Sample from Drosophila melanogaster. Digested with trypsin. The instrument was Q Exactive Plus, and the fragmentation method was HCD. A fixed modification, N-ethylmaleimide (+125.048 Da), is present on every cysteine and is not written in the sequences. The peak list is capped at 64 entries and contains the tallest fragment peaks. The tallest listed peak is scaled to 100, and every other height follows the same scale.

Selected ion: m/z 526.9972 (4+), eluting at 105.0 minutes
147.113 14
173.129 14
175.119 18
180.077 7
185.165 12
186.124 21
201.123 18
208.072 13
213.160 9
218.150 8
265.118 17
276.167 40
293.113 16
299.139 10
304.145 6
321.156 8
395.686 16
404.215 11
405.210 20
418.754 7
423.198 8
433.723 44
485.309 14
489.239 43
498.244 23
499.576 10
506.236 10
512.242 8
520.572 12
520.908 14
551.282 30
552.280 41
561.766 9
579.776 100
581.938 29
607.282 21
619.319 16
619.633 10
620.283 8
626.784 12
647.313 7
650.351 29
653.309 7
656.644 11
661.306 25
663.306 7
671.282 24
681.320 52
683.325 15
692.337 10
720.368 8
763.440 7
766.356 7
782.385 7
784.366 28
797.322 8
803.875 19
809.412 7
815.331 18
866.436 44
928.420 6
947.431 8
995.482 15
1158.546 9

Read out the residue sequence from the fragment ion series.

The precursor at m/z 526.9972 with charge 4+ has a neutral mass of 2103.960 Da.

y series, C-terminal end first, starting from the mass of water plus a proton (19.018):
y1 175.119: +156.101 = R
y2 276.167: +101.048 = T
y3 405.210: +129.043 = E
y4 552.280: +147.070 = F
y5 681.320: +129.040 = E
y6 809.412: +128.092 = K
y7 866.436: +57.024 = G
y8 995.482: +129.046 = E
y9 1158.546: +163.064 = Y
MH+ - last y ion: 946.42 = an unassigned stretch

b ladder (N-terminus first), start = proton (1.007):
b 671.282: +670.275 = an unassigned stretch
b 784.366: +113.084 = L/I
b 947.431: +163.065 = Y

Reading, N- to C-terminus: (670.275 Da)LYYEGKEFETR (unresolved stretches are given as masses). L stands for leucine or isoleucine, which have the same mass.

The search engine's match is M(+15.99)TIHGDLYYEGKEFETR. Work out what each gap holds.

M(+15.99)TIHGD accounts for the 670.275 gap (calc. 670.274).
Total: 2103.957 Da calculated, 2103.960 Da from the precursor.

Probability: 99%
Marked peaks: 175.119 y1 | 276.167 y2 | 405.210 y3 | 552.280 y4 | 681.320 y5 | 809.412 y6 | 866.436 y7 | 433.723 y7 2+ | 995.482 y8 | 498.244 y8 2+ | 1158.546 y9 | 579.776 y9 2+ | 661.306 y10 2+ | 803.875 y13 2+ | 581.938 y14 3+ | 619.633 y15 3+ | 653.309 y16 3+ | 671.282 b6 | 784.366 b7 | 947.431 b8 | 663.306 y5-H2O | 489.239 y8-H2O 2+ | 607.282 b6-CH4SO | 720.368 b7-CH4SO | 766.356 b7-H2O | 186.124 int. GK | 265.118 int. YE-CO | 293.113 int. YE | 423.198 int. IHGD